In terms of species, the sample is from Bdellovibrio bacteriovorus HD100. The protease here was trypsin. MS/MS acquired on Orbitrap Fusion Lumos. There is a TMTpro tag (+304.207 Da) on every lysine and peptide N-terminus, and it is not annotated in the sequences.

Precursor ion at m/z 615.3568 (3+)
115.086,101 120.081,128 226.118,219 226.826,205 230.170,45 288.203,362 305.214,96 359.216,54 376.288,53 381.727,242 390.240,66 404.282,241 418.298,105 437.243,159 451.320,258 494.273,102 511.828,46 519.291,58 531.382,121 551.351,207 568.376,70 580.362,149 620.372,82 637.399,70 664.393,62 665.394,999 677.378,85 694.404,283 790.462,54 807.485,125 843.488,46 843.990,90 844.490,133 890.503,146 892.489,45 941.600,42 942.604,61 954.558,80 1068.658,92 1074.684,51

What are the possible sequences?
VFNPQFLNEK
Assignment confidence: 99%

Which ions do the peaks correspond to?
665.394: b3+; 694.404: y3+; 451.320: y1+; 404.282: b1+; 226.118: int(PQ); 551.351: b2+; 580.362: y2+; 890.503: b5+; 120.081: imm. F; 807.485: y4+; 305.214: intact tag; 677.378: y3-NH3+; 954.558: y5+; 637.399: a3+; 790.462: y4-NH3+; 376.288: a1+

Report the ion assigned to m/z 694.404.
The ion y3+ accounts for m/z 694.404: the last 3 residues (NEK), charge 1+.

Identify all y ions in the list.
y1, y2, y3, y4 and y5.

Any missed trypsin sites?
No site was missed.